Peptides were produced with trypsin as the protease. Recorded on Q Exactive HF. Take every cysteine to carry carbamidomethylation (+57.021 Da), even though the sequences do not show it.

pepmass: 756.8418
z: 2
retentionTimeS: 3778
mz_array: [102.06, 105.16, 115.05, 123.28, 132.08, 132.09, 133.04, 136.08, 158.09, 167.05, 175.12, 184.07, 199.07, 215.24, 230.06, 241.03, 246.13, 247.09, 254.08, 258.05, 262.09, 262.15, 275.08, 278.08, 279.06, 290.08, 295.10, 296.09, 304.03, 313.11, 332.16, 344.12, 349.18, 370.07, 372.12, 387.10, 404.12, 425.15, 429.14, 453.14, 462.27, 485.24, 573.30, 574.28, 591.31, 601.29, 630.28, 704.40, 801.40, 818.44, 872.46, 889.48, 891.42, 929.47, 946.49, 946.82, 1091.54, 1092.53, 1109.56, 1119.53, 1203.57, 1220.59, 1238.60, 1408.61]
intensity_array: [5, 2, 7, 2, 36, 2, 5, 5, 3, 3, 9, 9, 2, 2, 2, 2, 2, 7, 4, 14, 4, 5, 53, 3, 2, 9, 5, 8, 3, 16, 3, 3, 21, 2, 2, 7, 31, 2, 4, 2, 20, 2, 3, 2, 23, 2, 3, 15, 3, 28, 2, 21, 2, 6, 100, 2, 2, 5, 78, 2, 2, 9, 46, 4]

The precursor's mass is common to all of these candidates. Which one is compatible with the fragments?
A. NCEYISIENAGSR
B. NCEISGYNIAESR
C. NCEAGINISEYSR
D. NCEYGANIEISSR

The answer is D, NCEYGANIEISSR.

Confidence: 99%
Fragment matches: 175.12 is y1, 262.15 is y2, 349.18 is y3, 462.27 is y4, 591.31 is y5, 704.40 is y6, 818.44 is y7, 889.48 is y8, 946.49 is y9, 1109.56 is y10, 1238.60 is y11, 275.08 is b2, 404.12 is b3, 158.09 is y1-NH3, 332.16 is y3-NH3, 573.30 is y5-H2O, 574.28 is y5-NH3, 801.40 is y7-NH3, 929.47 is y9-NH3, 1091.54 is y10-H2O, 1092.53 is y10-NH3, 1220.59 is y11-H2O, 258.05 is b2-NH3, 387.10 is b3-NH3, 247.09 is a2, 262.09 is internal CE-CO, 290.08 is internal CE, 453.14 is internal CEY, 102.06 is immonium E, 133.04 is immonium C(cam), 136.08 is immonium Y